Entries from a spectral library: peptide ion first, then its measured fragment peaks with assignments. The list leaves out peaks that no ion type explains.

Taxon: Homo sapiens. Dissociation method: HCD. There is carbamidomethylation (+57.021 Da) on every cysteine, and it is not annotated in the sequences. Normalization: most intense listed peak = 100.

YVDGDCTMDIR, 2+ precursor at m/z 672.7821
m/z 136.08, intensità 100 (imm. Y);
m/z 173.06, intensità 5 (int. DG);
m/z 175.12, intensità 23 (y1);
m/z 235.14, intensità 76 (a2);
m/z 263.14, intensità 7 (b2);
m/z 288.08, intensità 5 (int. DGD);
m/z 288.20, intensità 54 (y2);
m/z 795.34, intensità 11 (y6);
m/z 1065.39, intensità 7 (y9-NH3);
m/z 1082.42, intensità 40 (y9)
Chance of being right: 0.99

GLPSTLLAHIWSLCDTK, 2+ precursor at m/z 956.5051
m/z 159.09, intensità 24 (imm. W);
m/z 248.16, intensità 40 (y2);
m/z 268.13, intensità 15 (int. PST-H2O);
m/z 286.14, intensità 9 (int. PST);
m/z 363.19, intensità 7 (y3);
m/z 399.22, intensità 7 (int. LPST);
m/z 523.22, intensità 19 (y4);
m/z 569.33, intensità 8 (b6);
m/z 636.30, intensità 7 (y5);
m/z 723.33, intensità 34 (y6);
m/z 862.95, intensità 7 (y15-NH3++);
m/z 871.45, intensità 100 (y15++);
m/z 890.51, intensità 8 (b9);
m/z 909.41, intensità 50 (y7);
m/z 1003.59, intensità 18 (b10);
m/z 1022.50, intensità 24 (y8);
m/z 1159.56, intensità 41 (y9);
m/z 1189.67, intensità 9 (b11);
m/z 1230.59, intensità 57 (y10);
m/z 1343.69, intensità 33 (y11);
m/z 1456.76, intensità 8 (y12);
m/z 1644.84, intensità 7 (y14);
m/z 1664.84, intensità 17 (b15)
Chance of being right: 0.99